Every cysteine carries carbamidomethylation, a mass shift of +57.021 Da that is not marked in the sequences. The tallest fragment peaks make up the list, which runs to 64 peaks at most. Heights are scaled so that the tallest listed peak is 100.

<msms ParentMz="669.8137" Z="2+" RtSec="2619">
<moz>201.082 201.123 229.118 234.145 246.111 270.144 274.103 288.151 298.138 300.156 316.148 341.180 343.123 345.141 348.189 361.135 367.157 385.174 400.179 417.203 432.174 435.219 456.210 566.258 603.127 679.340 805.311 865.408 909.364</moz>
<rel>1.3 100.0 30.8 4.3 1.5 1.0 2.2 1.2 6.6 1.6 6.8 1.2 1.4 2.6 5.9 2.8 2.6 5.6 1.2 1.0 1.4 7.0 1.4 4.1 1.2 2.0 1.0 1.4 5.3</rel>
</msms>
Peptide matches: {"DLSSADAIMSNSK": 0.99}
Chemical formula: C53H91N15O23S
Matched intensity: 91%
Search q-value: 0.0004
Taxon: Felis catus
Termini: one end was not made by the enzyme
Residues whose order the peaks leave open: D1-L2, S4-A5, D6-A7, S12-K13
Ion assignments:
201.123: a2
229.118: b2
234.145: y2
274.103: int. SAD
288.151: a3
298.138: b3-H2O
300.156: int. DAI
316.148: b3
345.141: int. SADA
348.189: y3
361.135: int. SSAD
385.174: b4-H2O
417.203: y4-H2O
435.219: y4
456.210: b5-H2O
566.258: y5
679.340: y6
865.408: y8

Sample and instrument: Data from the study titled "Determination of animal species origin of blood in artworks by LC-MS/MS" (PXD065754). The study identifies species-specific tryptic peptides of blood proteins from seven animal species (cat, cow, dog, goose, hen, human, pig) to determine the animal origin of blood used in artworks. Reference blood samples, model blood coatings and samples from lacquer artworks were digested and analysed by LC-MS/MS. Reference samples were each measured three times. Peptides were produced with trypsin as the protease. Mass spectrometer: timsTOF HT.